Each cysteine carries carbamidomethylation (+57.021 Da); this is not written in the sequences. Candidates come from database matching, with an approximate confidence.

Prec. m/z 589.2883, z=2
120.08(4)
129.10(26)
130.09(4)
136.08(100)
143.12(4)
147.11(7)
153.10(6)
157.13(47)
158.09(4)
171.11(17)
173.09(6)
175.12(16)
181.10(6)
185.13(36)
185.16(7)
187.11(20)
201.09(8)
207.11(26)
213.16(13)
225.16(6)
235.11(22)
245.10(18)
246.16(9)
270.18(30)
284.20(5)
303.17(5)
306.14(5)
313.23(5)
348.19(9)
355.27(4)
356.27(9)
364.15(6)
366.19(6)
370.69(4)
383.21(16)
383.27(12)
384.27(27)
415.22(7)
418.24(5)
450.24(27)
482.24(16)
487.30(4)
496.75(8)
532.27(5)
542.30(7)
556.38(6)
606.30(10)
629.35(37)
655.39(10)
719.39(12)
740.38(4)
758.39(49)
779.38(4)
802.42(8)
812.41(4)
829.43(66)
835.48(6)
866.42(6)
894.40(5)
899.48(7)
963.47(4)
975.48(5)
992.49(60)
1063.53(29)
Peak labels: 158.09 is y1-NH3, 175.12 is y1, 187.11 is a2, 450.24 is y8-CH4SO++, 482.24 is y8++, 542.30 is y5-CH4SO, 606.30 is y5, 719.39 is y6, 802.42 is y7-CH4SO, 866.42 is y7, 899.48 is y8-CH4SO, 963.47 is y8
Top candidate: DVPM[+15.9949]IGM[+15.9949]INR
Match probability: 90%
Runners-up: -
Molecular formula: C48H84N14O16S2; Calculated mass: 1176.5631 Da; Precursor error: -0.9 ppm; Explained intensity: 14%; Protein: Glycogen synthase (glgA, H9UAQ9); Protein positions: 297-306; Protein's organism: Fervidobacterium pennivorans; Neutral mass: 1176.562 Da; Residues whose order the peaks leave open: D1-V2, G6-N9

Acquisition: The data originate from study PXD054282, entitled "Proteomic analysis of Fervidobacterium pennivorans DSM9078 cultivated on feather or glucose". Species sampled: Fervidobacterium pennivorans DSM 9078. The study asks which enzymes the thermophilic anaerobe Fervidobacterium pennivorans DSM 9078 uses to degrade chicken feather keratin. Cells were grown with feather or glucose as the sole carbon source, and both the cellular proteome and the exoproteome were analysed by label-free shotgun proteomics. Recorded for this sample: strain: DSM 9078; genome: CP003260. The sample was digested using trypsin. Spectra were acquired on Orbitrap Exploris 480.